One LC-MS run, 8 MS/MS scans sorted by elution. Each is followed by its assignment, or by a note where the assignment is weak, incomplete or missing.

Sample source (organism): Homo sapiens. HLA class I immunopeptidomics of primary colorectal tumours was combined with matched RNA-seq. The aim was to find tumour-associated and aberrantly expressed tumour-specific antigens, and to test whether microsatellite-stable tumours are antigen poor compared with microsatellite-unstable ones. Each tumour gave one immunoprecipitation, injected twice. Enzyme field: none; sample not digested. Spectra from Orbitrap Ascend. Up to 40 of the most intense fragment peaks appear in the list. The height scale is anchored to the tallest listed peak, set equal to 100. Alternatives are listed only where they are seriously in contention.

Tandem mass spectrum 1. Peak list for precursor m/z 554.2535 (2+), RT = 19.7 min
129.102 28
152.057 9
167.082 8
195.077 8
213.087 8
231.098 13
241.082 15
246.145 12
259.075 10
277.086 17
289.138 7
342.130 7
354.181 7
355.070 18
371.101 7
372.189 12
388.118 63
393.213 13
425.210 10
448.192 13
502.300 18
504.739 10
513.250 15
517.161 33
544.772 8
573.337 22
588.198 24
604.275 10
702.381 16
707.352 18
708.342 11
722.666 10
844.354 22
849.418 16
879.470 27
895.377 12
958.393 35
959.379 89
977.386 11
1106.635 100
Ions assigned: 246.145: y2; 502.300: y4; 573.337: y5; 702.381: y6; 849.418: y7; 425.210: y7²⁺; 393.213: y7-CH4SO²⁺; 241.082: b2-H2O; 342.130: b3-CH4SO; 388.118: b3-H2O; 517.161: b4-H2O; 588.198: b5-H2O; 844.354: b7-H2O; 958.393: b8-H2O; 959.379: b8-NH3; 231.098: a2; 259.075: EM(+15.99)-H2O internal; 277.086: EM(+15.99) internal
Sequence: EEM(+15.99)EAKQNL
Conf.: 0.99
PTMs: oxidation on M3 | Elemental formula: C44H74N12O19S | Calculated mass: 1106.4914 Da | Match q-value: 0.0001 | Protein's organism: Homo sapiens

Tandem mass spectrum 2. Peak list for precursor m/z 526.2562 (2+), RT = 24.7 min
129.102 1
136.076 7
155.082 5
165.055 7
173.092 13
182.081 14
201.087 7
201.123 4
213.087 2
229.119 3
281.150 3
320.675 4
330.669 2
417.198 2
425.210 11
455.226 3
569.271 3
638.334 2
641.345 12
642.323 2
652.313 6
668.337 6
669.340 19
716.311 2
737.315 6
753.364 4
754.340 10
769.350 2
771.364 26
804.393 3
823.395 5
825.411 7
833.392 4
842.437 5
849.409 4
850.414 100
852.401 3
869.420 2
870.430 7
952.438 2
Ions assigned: 182.081: y1; 281.150: y2; 823.395: y7; 952.438: y8; 229.119: b2; 771.364: b7; 870.430: b8; 754.340: b7-NH3; 201.123: a2; 842.437: a8; 136.076: Y immonium
Sequence: VEDKGNQVY
Conf.: 0.99
PTMs: none | Elemental formula: C45H70N12O17 | Calculated mass: 1050.4982 Da | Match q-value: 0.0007 | Protein's organism: Homo sapiens

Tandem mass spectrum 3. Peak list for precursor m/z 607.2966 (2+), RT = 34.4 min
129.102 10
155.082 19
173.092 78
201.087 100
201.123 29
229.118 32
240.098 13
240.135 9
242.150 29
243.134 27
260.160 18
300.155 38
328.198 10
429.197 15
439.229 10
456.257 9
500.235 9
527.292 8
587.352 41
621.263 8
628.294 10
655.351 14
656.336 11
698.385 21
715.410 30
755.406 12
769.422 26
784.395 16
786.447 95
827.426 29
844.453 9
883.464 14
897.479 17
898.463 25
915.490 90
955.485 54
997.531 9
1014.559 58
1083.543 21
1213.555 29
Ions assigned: none
Sequence: no confident match
Some peaks fit a peptide that may have been co-isolated: AEVEAQKAQQL/2 at m/z 607.82, with 201.087: b2; 260.160: y2; 300.155: b3; 429.197: b4; 500.235: b5; 587.352: y5; 628.294: b6; 715.410: y6; 786.447: y7; 827.426: b8; 915.490: y8; 955.485: b9; 1014.559: y9; 1083.543: b10

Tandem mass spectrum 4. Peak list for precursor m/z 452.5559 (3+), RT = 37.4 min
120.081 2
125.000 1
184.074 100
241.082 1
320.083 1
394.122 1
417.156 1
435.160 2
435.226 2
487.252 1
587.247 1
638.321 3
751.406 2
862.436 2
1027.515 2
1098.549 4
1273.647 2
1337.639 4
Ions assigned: 638.321: y5; 751.406: y6; 1027.515: y8; 1098.549: y9; 862.436: y7-H2O; 241.082: b2-NH3; 587.247: b5-H2O; 120.081: F immonium
Sequence: QEAFEISKKEM(+15.99)
Conf.: 0.90
PTMs: oxidation on M11 | Elemental formula: C58H94N14O21S | Calculated mass: 1354.6439 Da | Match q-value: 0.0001

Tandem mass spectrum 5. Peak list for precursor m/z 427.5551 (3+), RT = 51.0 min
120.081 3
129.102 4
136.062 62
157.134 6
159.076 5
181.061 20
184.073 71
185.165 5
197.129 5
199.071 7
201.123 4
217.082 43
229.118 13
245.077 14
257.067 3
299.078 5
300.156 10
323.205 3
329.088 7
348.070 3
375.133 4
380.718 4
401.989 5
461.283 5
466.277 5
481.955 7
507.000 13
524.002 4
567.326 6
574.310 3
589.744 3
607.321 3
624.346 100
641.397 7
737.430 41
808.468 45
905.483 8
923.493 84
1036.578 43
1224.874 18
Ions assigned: 466.277: y3; 567.326: y4; 624.346: y5; 737.430: y6; 808.468: y7; 923.493: y8; 1036.578: y9; 245.077: b2; 607.321: y5-NH3; 905.483: y8-H2O; 574.310: y10-H2O²⁺; 217.082: a2; 159.076: GT internal; 201.123: ID-CO internal; 229.118: ID internal; 300.156: IDA internal
Sequence: DEIDAIGTKRY
Conf.: 0.99
PTMs: none | Elemental formula: C55H89N15O20 | Calculated mass: 1279.6408 Da | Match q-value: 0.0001 | Protein's organism: Homo sapiens

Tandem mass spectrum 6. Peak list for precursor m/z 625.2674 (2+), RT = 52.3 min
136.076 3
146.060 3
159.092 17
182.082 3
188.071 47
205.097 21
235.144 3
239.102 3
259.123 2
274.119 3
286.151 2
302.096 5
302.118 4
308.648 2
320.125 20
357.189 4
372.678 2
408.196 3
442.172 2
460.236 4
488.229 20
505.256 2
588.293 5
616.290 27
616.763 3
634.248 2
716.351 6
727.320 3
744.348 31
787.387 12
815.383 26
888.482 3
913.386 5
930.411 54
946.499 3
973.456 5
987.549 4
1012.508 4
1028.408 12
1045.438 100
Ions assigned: 205.097: y1; 320.125: y2; 634.248: y5; 286.151: b2; 357.189: b3; 488.229: b4; 616.290: b5; 308.648: b5²⁺; 744.348: b6; 372.678: b6²⁺; 815.383: b7; 408.196: b7²⁺; 930.411: b8; 1045.438: b9; 727.320: b6-NH3; 913.386: b8-NH3; 1028.408: b9-NH3; 460.236: a4; 588.293: a5; 716.351: a6; 787.387: a7; 159.092: W immonium
Sequence: REAMQQADDW
Conf.: 0.99
PTMs: none | Elemental formula: C51H76N16O19S | Calculated mass: 1248.5193 Da | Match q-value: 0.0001

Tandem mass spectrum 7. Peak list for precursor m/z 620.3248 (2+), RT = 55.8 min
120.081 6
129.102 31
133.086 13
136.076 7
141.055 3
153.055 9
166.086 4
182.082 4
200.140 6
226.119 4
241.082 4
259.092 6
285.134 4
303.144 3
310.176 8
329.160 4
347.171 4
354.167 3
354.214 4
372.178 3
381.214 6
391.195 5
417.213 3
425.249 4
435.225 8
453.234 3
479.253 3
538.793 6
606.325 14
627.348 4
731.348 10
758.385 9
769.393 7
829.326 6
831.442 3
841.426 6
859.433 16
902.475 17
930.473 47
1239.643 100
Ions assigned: 182.082: y1; 310.176: y2; 381.214: y3; 841.426: y7; 627.348: b5; 758.385: b6; 859.433: b7; 930.473: b8; 831.442: a7; 902.475: a8; 1239.643: precursor; 354.167: ELE-H2O internal; 372.178: ELE internal; 136.076: Y immonium
Sequence: RELEVMTAKY
Conf.: 0.99
PTMs: none | Elemental formula: C54H90N14O17S | Calculated mass: 1238.6329 Da | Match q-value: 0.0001 | Protein's organism: Homo sapiens

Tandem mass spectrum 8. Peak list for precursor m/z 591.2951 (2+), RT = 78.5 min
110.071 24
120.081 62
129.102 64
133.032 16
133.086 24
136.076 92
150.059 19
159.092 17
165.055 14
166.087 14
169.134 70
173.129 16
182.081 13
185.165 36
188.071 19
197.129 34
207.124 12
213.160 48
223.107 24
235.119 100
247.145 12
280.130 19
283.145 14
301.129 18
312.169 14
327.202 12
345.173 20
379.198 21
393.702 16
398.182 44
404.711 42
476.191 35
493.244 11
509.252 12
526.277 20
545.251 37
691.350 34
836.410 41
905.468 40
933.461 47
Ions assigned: 150.059: y1; 493.244: y4; 526.277: b4; 345.173: b5²⁺; 836.410: b6; 933.461: b7; 509.252: b4-NH3; 905.468: a7; 398.182: YPH internal; 545.251: PHYF internal; 110.071: H immonium; 120.081: F immonium; 136.076: Y immonium
Sequence: KYPHYFPVM
Conf.: 0.99
PTMs: none | Elemental formula: C59H80N12O12S | Calculated mass: 1180.5739 Da | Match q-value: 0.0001 | Protein's organism: Homo sapiens